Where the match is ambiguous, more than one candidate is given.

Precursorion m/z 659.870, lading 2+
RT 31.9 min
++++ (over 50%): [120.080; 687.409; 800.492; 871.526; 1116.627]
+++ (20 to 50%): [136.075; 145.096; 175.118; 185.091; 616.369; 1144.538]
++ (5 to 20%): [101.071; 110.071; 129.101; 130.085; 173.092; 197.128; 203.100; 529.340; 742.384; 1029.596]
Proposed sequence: TTSSAAIASGLALR
Reliability: confident
Modifications: none
Chemical formula: C55H99N17O20
Monoisotopic mass: 1317.7252 Da
Backbone bonds with an ion: 8 of 13
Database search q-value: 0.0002
From protein: Septum site-determining protein MinD (VC_1960, Q9KQN8)
Taxon: Vibrio cholerae
Precursor neutral mass: 1317.725 Da
Order taken from the database: S4-A5, G10-L13
Fragment assignments: y1 (175.12); b2-H2O (185.09); b2 (203.10); y5 (529.34); y6 (616.37); y7 (687.41); y8 (800.49); y9 (871.53); y11 (1029.60); y12 (1116.63)

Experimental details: Taxon: Vibrio cholerae O1 biovar El Tor str. N16961. The digestion used trypsin. The fragmentation method was HCD, and the measurements were made on Q Exactive Plus.